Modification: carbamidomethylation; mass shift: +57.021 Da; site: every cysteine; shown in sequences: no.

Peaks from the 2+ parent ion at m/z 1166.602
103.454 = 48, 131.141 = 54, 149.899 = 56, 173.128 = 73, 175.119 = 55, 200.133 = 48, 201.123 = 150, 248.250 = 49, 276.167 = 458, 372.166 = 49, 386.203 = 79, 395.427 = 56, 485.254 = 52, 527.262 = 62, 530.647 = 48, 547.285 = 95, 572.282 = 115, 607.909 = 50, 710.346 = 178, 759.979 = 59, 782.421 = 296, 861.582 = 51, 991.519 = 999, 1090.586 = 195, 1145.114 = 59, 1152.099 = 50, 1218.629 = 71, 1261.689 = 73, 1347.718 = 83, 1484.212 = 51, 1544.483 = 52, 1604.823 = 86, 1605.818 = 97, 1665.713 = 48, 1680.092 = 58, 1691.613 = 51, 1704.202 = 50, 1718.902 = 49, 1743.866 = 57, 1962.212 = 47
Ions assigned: y1 (175.119), y2 (276.167), int(GQW) (372.166), int(LGQW) (485.254), y5 (547.285), y6 (710.346), y9 (991.519), y10 (1090.586), y12 (1347.718), y14 (1604.823), b14-NH3 (1605.818)
ID: (+43.01)-SLGQWLQEEKVPAIYGVDTR
Estimated confidence: 60%
Other contenders: SLGQWLQEEK(+43.01)VPAIYGVDTR - 25%
Too few site-determining ions to place the modification firmly.
Organism: Homo sapiens | Observed mass: 2331.189 Da

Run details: Taxonomy: Homo sapiens. Sample details: clinical group: histologically normal; time: adult; material: liver; extract: SDS-PAGE gel protein fractionation; method: gel fractionation, LTQ Orbitrap Velos; fraction: 03. Proteins were cut into peptides with trypsin. Fragmentation by HCD.